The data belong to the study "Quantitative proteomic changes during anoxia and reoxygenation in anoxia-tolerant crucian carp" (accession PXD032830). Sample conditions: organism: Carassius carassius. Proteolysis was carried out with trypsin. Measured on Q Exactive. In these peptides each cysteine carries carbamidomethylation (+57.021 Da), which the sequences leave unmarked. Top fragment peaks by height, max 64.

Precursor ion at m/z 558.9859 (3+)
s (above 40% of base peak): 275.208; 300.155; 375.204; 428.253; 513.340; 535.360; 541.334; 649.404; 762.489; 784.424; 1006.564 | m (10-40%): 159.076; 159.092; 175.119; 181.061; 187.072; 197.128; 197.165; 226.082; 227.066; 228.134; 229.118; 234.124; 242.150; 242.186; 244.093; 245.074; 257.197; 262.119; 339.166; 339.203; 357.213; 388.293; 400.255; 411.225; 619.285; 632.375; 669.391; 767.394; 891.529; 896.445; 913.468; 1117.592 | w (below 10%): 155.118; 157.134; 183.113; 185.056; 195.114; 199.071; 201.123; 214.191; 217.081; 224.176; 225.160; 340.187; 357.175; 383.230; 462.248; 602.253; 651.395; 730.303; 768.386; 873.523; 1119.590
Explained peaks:
| m/z | ion |
|---|---|
| 159.076 | DA-CO internal |
| 187.072 | DA internal |
| 201.123 | ID-CO internal |
| 214.191 | a2 |
| 224.176 | b2-H2O |
| 225.160 | b2-NH3 |
| 228.134 | IN internal |
| 229.118 | ID internal |
| 234.124 | NF-CO internal |
| 242.150 | LQ internal |
| 242.186 | b2 |
| 244.093 | QD internal |
| 257.197 | y2-H2O |
| 262.119 | NF internal |
| 275.208 | y2 |
| 300.155 | IDA internal |
| 339.203 | b3-H2O |
| 340.187 | b3-NH3 |
| 357.175 | LQD internal |
| 357.213 | b3 |
| 375.204 | INF internal |
| 388.293 | y3 |
| 400.255 | a4 |
| 411.225 | b4-NH3 |
| 428.253 | b4 |
| 513.340 | a5 |
| 535.360 | y4 |
| 541.334 | b5 |
| 632.375 | y5-NH3 |
| 649.404 | y5 |
| 669.391 | b6 |
| 762.489 | y6 |
| 767.394 | b7-NH3 |
| 784.424 | b7 |
| 873.523 | y7-H2O |
| 891.529 | y7 |
| 896.445 | b8-NH3 |
| 913.468 | b8 |
| 1006.564 | y8 |
| 1117.592 | y9-NH3 |
Proposed sequence: KIDALQDEINFLKK, secure
Chemical formula: C76H127N19O23
Explained intensity: 81%
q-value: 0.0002
Neutral mass: 1673.936 Da
Residues the ladder does not order: K1-I2